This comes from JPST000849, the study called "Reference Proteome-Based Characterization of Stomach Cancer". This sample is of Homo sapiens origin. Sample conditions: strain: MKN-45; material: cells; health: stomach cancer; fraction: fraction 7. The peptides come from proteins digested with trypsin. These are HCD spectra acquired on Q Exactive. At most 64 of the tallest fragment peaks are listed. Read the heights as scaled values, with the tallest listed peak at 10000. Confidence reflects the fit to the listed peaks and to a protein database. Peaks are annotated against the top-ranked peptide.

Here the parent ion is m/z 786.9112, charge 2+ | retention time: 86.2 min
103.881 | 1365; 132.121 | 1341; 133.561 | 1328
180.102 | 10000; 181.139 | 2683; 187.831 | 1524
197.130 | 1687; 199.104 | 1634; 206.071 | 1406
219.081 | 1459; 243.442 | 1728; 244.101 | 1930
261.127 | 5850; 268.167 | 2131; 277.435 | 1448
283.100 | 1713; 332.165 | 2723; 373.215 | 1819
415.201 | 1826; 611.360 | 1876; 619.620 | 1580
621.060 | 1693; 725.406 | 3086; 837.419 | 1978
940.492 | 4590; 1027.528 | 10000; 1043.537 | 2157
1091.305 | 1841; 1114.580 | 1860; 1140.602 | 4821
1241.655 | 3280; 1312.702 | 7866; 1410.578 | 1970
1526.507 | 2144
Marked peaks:
- y1, 181.14
- y5, 611.36
- y6, 725.41
- y8, 940.49
- y9, 1027.53
- y10, 1140.60
- y11, 1241.66
- y12, 1312.70
- b2, 261.13
- b3, 332.17
- b2-CH4SO, 197.13
- b3-CH4SO, 268.17
- b4-H2O, 415.20
- int. M[+15.9949]A, 219.08
Sequences that fit:
1. LM[+15.9949]ATLSNTNPSFVR[+6.0201] 0.99
Modified residues: oxidation on M2 and a heavy SILAC label on R14 | Elemental formula: C61[13C]6H111N19O22S | Calculated monoisotopic mass: 1571.8073 Da | Error: +0.3 ppm | Share of listed intensity explained: 56% | Cleavages seen: 8 of 13 | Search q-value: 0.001 | Protein: Myosin-14 (MYH14, Q7Z406) | Species: Homo sapiens | Neutral mass: 1571.808 Da